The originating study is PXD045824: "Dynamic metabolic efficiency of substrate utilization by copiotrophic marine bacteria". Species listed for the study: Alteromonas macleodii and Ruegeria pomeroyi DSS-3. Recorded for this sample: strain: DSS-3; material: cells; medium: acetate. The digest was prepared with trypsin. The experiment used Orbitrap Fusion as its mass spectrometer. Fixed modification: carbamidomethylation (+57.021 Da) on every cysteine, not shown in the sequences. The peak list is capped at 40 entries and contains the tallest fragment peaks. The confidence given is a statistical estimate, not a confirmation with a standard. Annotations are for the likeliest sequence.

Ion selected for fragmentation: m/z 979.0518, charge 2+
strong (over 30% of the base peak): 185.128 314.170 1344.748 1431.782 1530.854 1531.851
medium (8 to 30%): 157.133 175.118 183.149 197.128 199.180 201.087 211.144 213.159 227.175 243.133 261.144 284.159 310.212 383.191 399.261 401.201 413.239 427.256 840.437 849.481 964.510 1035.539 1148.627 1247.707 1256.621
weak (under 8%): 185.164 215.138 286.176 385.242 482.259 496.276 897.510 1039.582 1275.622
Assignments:
| m/z | ion |
|---|---|
| 175.118 | y1 +R |
| 849.481 | y7 |
| 964.510 | y8 +D |
| 1035.539 | y9 +A |
| 1148.627 | y10 +I |
| 1247.707 | y11 +V |
| 1344.748 | y12 +P |
| 1431.782 | y13 +S |
| 1530.854 | y14 +V |
| 185.128 | b2 +LA |
| 314.170 | b3 +E |
| 427.256 | b4 +I |
| 157.133 | a2 |
| 286.176 | a3 |
| 399.261 | a4 |
| 185.164 | int. IV-CO |
| 197.128 | int. PV |
| 201.087 | int. AE |
| 213.159 | int. IV |
| 215.138 | int. EI-CO |
| 243.133 | int. EI |
| 284.159 | int. VSP |
| 310.212 | int. PVI |
| 413.239 | int. AEIV |
| 496.276 | int. PVIAD |
| 1531.851 | y14 M+1 |
Top candidate: LAEIVSPVIADLGYELVR
Match confidence: 99%
Also possible: none close
PTMs: none | Formula: C90H149N21O27 | Calculated monoisotopic mass: 1956.0932 Da | Error: -2.1 ppm | Bond coverage: 11 of 17 | Protein's organism: Ruegeria pomeroyi | Precursor neutral mass: 1956.089 Da | Residues the ladder does not order: L1-A2, L12-V17